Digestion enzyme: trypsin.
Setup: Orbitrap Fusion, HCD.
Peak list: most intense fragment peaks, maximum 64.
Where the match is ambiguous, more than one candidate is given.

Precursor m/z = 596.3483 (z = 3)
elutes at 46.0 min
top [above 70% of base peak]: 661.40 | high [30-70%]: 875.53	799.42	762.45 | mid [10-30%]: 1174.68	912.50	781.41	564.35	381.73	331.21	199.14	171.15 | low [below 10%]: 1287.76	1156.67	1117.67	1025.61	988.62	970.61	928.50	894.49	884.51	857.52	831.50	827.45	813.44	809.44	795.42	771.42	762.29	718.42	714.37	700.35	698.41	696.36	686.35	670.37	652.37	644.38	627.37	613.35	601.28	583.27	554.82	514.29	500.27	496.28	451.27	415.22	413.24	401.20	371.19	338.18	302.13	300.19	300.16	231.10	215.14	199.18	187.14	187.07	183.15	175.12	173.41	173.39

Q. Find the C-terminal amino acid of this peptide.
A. R, arginine.

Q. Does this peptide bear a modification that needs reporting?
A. No, there is none to report.

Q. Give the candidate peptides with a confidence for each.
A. VVTEALGEIITPLIYR (confidence 99%)

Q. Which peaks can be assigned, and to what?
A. [(175.12, "y1"), (338.18, "y2"), (451.27, "y3"), (564.35, "y4"), (661.40, "y5"), (331.21, "y5^2"), (762.45, "y6"), (381.73, "y6^2"), (875.53, "y7"), (988.62, "y8"), (1117.67, "y9"), (1174.68, "y10"), (1287.76, "y11"), (199.14, "b2"), (300.19, "b3"), (500.27, "b5"), (613.35, "b6"), (670.37, "b7"), (799.42, "b8"), (912.50, "b9"), (857.52, "y7-H2O"), (970.61, "y8-H2O"), (1156.67, "y10-H2O"), (652.37, "b7-H2O"), (781.41, "b8-H2O"), (894.49, "b9-H2O"), (171.15, "a2"), (771.42, "a8"), (884.51, "a9"), (187.07, "int(GE)"), (187.14, "int(IT-CO)"), (215.14, "int(IT)"), (231.10, "int(TE)"), (300.16, "int(LGE)"), (302.13, "int(TEA)"), (371.19, "int(EALG)"), (401.20, "int(VTEA)"), (413.24, "int(LGEI)"), (415.22, "int(TEAL)")]

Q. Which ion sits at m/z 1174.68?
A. Identity of m/z 1174.68: y10 - the last 10 residues (GEIITPLIYR), charge 1+.